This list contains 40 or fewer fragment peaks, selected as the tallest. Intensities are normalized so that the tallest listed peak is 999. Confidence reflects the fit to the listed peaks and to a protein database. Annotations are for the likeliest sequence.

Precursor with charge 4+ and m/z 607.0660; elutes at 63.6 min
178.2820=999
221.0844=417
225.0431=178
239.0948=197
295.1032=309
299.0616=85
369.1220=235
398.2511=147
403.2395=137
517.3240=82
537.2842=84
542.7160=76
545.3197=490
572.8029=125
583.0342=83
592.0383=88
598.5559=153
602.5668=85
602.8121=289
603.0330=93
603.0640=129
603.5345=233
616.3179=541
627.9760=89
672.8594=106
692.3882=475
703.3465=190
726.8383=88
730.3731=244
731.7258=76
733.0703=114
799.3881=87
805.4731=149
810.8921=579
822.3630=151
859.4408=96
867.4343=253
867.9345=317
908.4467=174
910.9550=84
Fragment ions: 908.4467: y8, 703.3465: y12(2+), 810.8921: y14(2+), 867.4343: y15(2+), 398.2511: b3, 545.3197: b4, 692.3882: b5, 805.4731: b6, 403.2395: b6(2+), 859.4408: b14(2+), 517.3240: a4, 602.5668: parent-H2O(4+), 602.8121: parent-NH3(4+), 603.0640: parent-NH3(4+)+i, 867.9345: y15(2+)+i
Call: RIQFFLSQNFHVAEQFTGQK, probability 90%
Modifications: none
Elemental formula: C112H165N31O30
Calculated mass: 2424.2339 Da
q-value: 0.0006
Order not fixed by the main ion series: R1-Q3, S7-Q8, N9-V12, A13-E14, Q15-K20

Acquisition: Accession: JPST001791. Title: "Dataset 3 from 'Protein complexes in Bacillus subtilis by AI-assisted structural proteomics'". This one is from Bacillus subtilis subsp. subtilis str. 168. Recorded for this sample: strain: 168; material: cells, soluble proteome; treatment: in-cell crosslinking with DSSO; extract: crosslinked peptides enriched by cation exchange and size exclusion chromatography. Enzymatic digestion was performed using trypsin. The peptides were measured on Orbitrap Fusion Lumos.